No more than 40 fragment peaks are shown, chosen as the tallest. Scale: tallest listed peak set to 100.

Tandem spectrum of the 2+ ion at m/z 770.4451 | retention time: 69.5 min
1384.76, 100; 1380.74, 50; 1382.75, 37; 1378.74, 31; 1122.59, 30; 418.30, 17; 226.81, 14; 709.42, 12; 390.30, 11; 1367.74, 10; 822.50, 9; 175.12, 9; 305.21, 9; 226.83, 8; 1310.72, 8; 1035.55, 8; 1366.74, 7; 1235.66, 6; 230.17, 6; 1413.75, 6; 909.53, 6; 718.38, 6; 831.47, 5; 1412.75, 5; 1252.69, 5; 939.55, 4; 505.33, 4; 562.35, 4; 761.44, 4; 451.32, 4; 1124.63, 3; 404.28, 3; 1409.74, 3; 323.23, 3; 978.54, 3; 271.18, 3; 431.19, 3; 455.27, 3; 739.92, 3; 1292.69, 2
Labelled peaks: 175.12 is y1 +R; 718.38 is y6; 831.47 is y7 +I; 978.54 is y8 +F; 1035.55 is y9 +G; 1122.59 is y10 +S; 418.30 is b1 +(tmtpro)-L; 505.33 is b2 +S; 562.35 is b3 +G; 709.42 is b4 +F; 822.50 is b5 +I; 909.53 is b6 +S; 1124.63 is b8 +SQ; 1252.69 is b9 +Q; 271.18 is y2-NH3; 1235.66 is b9-NH3; 390.30 is a1; 761.44 is prec-H2O^2+; 431.19 is internal SSQQ; 305.21 is intact tag
Peptide call: (tmtpro)-LSGFISSQQIR
Match confidence: 99%
Theoretical neutral mass: 1538.8741 Da | Error: +1.0 ppm | Intensity explained: 34% | Neutral mass: 1538.876 Da

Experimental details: The digest was prepared with trypsin. MS/MS acquired on Orbitrap Fusion Lumos.